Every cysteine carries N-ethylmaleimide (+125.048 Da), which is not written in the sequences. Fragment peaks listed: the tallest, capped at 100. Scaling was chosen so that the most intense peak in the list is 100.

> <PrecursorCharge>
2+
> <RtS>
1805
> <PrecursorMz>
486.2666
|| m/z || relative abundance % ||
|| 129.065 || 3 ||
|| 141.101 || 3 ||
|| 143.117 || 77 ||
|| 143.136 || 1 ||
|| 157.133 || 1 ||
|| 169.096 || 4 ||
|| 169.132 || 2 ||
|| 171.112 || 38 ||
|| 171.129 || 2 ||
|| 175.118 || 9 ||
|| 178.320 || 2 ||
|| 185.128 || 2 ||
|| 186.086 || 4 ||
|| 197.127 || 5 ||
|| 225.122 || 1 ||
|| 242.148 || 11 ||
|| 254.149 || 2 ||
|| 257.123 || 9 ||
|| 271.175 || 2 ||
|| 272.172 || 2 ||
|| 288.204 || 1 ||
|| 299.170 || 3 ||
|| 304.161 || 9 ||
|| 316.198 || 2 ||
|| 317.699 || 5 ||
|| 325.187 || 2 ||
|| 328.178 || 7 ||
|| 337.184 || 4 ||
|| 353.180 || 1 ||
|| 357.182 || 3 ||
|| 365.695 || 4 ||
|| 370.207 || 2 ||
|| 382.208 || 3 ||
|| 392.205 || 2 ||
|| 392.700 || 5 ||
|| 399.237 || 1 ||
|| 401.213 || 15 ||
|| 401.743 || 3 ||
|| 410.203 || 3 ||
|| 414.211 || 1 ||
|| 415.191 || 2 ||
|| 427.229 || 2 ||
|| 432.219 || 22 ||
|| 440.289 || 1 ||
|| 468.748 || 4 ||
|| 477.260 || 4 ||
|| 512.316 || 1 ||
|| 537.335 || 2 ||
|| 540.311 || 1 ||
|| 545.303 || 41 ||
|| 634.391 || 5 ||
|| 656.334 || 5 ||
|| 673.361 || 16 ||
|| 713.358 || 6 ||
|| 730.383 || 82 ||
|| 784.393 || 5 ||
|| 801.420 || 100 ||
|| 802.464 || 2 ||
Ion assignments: y(1) 175.12, y(2) 304.16, y(3) 432.22, y(4) 545.30, y(5) 673.36, y(5)^2 337.18, y(6) 730.38, y(6)^2 365.70, y(7) 801.42, y(7)^2 401.21, b(2) 171.11, b(3) 242.15, b(4) 299.17, b(5) 427.23, b(6) 540.31, y(3)-H2O 414.21, y(3)-NH3 415.19, y(5)-NH3 656.33, y(5)-H2O^2 328.18, y(6)-NH3 713.36, y(6)-NH3^2 357.18, y(7)-NH3 784.39, y(7)-H2O^2 392.21, y(7)-NH3^2 392.70, b(5)-NH3 410.20, a(2) 143.12, a(4) 271.18, a(5) 399.24, a(6) 512.32, prec-H2O^2 477.26, internal AG 129.07, internal LA-CO 157.13, internal LA 185.13, internal GQ 186.09, internal AGQ 257.12, internal QLQ 370.21
Leading candidate: GLAGQLQER
Match confidence: 0.99
Chemical formula: C40H70N14O14; Calculated mass: 970.5196 Da; Observed mass: 970.519 Da; Residues the ladder does not order: G1-L2

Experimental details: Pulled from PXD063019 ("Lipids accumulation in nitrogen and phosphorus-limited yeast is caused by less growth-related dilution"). Species in the dataset: Yarrowia lipolytica and Rhodotorula toruloides. The sample: strain: IFO0880; material: cells; method: label-free data-dependent acquisition, Orbitrap Fusion Lumos. Digested with trypsin. Ion dissociation was performed by HCD.